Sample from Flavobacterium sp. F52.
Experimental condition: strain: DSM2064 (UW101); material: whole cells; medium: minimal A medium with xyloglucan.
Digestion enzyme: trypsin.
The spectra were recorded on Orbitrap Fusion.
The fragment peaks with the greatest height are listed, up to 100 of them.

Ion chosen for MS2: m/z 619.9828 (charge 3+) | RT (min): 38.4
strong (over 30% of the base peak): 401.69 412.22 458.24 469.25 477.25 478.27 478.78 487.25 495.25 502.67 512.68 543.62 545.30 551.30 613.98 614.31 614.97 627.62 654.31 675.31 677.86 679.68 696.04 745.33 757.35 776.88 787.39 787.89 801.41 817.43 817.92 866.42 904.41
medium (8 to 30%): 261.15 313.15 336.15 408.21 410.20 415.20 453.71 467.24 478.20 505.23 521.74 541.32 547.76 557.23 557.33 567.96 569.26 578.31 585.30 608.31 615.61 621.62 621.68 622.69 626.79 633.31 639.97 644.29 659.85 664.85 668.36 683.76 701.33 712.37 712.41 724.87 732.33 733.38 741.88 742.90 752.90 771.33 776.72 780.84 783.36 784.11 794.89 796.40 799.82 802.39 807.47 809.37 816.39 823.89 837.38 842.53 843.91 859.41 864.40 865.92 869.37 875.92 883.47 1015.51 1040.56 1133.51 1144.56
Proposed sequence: KQETPKEIFDFFSNK
Probability: 0.98
Mods: none | Elemental formula: C86H128N20O26 | Monoisotopic mass: 1856.9309 Da | Precursor mass error: -2.3 ppm | Explained intensity: 22% | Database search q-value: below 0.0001 | Measured neutral mass: 1856.927 Da | Order not shown by the fragments: K1-Q2, E3-T4, P5-K6, E7-I8, D10-F11, F12-S13, N14-K15
Peak identities:
y2: 261.15
y5-NH3++: 313.15
b7-H2O++: 412.22
b8-NH3++: 469.25
y4-H2O: 477.25
b4: 487.25
y4: 495.25
EIFD internal: 505.23
b9++: 551.30
parent-H2O+++: 613.98
parent-NH3+++: 614.31
b6: 712.41
y6: 757.35
y13++: 801.41
y7: 904.41